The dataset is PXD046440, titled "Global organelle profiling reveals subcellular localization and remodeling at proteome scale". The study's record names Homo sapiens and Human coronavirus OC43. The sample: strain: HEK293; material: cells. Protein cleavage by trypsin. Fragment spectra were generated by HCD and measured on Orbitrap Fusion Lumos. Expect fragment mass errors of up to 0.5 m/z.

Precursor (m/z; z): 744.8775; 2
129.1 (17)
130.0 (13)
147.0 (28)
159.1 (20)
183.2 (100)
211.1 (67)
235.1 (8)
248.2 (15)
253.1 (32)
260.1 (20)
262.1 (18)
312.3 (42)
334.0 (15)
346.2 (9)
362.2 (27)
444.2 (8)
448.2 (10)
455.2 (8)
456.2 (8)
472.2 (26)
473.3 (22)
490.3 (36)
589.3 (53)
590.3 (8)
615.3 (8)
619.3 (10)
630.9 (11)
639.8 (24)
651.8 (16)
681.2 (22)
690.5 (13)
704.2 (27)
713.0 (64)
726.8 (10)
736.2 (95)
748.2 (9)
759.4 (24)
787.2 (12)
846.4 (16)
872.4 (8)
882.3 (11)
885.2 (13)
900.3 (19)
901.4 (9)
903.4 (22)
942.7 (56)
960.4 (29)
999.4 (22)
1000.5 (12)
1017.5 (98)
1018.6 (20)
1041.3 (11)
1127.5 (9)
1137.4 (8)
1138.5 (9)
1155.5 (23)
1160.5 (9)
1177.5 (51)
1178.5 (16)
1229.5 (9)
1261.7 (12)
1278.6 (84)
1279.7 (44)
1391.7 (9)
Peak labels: y1 +K 147.0 | y2 +T 248.2 | y3 +N 362.2 | y4 +Q 490.3 | y5 +V 589.3 | y7 +GI 759.4 | y8 +S 846.4 | y9 +G 903.4 | y10 +G 960.4 | y11 +G 1017.5 | y12 +C[Carbamidomethyl] 1177.5 | y13 +T 1278.6 | y13²⁺ 639.8 | y14 +L 1391.7 | b2 +PL 211.1 | b3 +T 312.3 | b4 +C[Carbamidomethyl] 472.2 | b9 787.2 | b10 +I 900.3 | b11 +V 999.4 | b12 +Q 1127.5 | y1-H2O 129.1 | y12-NH3 1160.5 | b10-H2O 882.3 | a2 183.2 | a4 444.2 | a7 615.3 | a10 872.4 | parent-H2O²⁺ 736.2 | y5 M+1 590.3 | b10 M+1 901.4 | y11 M+1 1018.6 | y12 M+1 1178.5 | y13 M+1 1279.7
Peptide candidates:
1) PLTC[Carbamidomethyl]GGGSGIVQNTK, probability 0.99
Theoretical neutral mass: 1487.7402 Da
Error: +0.1 ppm
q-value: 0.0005